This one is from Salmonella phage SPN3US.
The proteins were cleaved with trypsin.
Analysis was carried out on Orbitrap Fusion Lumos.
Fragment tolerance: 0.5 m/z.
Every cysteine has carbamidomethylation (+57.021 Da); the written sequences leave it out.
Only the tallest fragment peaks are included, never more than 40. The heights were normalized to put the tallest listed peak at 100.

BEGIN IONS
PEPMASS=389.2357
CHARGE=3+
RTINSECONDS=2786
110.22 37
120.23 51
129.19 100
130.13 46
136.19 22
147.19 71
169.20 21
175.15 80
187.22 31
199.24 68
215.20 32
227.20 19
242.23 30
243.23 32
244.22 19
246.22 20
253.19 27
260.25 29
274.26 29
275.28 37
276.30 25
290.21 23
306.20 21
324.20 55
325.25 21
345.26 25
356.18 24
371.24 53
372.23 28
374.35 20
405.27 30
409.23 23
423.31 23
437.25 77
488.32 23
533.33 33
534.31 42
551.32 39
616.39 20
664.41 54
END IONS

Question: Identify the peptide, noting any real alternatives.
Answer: HDAIIELVKK, probability 99%

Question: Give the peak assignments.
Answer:
110.22 imm(H)
129.19 y1-H2O
147.19 y1
253.19 b2
275.28 y2
306.20 b3-H2O
324.20 b3
374.35 y3
409.23 a4
437.25 b4
616.39 y5